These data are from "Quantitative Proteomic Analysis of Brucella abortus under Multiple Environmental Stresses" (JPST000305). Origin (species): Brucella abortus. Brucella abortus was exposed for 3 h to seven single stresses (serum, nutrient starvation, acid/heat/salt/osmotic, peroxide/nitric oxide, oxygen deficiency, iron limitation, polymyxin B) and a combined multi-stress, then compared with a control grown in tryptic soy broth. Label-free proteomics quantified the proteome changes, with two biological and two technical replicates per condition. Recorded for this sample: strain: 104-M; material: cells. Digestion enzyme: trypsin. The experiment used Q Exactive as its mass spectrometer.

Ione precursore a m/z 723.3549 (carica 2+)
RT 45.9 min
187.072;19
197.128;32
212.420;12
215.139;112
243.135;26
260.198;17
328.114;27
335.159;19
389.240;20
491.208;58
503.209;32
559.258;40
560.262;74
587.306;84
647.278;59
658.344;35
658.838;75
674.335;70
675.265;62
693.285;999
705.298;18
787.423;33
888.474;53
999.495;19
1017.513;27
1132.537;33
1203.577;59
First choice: EIADETLSPDDLK (prob. 0.99)
Modifications: none
Precursor mass error: +1.3 ppm
Backbone bonds with an ion: 9 of 12
Protein match: DNA-directed RNA polymerase subunit omega (rpoZ, Q57E91)
Protein positions: 52-64
Species: Brucella abortus
Neutral mass: 1444.695 Da
Order not fixed by the main ion series: P9-D11, L12-K13
Peaks accounted for: 260.20 (y2), 587.31 (y5), 674.34 (y6), 787.42 (y7), 888.47 (y8), 1017.51 (y9), 1132.54 (y10), 1203.58 (y11), 658.84 (y12^2+), 243.14 (b2), 999.50 (y9-18), 215.14 (a2), 328.11 (int PDD)